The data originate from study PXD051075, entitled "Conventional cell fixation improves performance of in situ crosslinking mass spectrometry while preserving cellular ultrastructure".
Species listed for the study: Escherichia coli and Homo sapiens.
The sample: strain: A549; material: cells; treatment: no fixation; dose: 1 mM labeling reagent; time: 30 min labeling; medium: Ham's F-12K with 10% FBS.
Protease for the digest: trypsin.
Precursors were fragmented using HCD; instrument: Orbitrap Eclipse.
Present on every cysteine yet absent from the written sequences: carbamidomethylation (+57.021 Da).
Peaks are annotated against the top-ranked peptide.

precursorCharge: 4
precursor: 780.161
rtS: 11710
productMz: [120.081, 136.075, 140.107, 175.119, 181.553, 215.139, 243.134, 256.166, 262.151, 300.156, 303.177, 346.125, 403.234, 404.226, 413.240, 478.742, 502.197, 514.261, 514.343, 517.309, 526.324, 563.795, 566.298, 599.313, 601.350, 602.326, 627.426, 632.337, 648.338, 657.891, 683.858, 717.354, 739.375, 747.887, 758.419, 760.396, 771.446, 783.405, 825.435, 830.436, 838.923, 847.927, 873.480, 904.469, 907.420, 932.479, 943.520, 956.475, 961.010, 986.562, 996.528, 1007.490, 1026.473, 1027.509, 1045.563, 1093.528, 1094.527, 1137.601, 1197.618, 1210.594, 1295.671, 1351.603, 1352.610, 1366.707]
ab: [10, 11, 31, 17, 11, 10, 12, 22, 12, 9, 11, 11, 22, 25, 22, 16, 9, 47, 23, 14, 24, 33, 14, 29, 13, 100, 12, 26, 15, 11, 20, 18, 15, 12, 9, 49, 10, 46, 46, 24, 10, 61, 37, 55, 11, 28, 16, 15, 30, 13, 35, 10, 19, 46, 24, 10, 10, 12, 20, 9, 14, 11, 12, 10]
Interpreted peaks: 175.119 [y1 +R], 602.326 [y6], 717.354 [y7 +D], 830.436 [y8 +I], 943.520 [y9 +I], 1137.601 [y11 +GH], 1295.671 [y13 +GT], 648.338 [y13++], 1366.707 [y14 +A], 683.858 [y14++], 747.887 [y15++ +Q], 783.405 [y16++ +A], 847.927 [y17++ +E], 904.469 [y18++ +L], 961.010 [y19++ +L], 996.528 [y20++ +A], 300.156 [b2 +K[Propionyl]D], 413.240 [b3 +L], 526.324 [b4 +L], 825.435 [b7 +PSD], 956.475 [b8 +M], 478.742 [b8++], 1027.509 [b9 +A], 514.261 [b9++], 563.795 [b10++ +V], 1197.618 [b11 +A], 599.313 [b11++], 739.375 [y15-NH3++], 838.923 [y17-H2O++], 215.139 [int(LE-CO)], 243.134 [int(LE)], 502.197 [int(PSDMA)]
Possible peptides:
1. K[Propionyl]DLLPSDMAVALLEAQAGTGHIIDPATSAR, possible, 50%
2. [Propionyl]-KDLLPSDMAVALLEAQAGTGHIIDPATSAR, unlikely, 30%
The site of the modification is ambiguous.
Source protein: Plectin (PLEC, Q15149); Protein's organism: Homo sapiens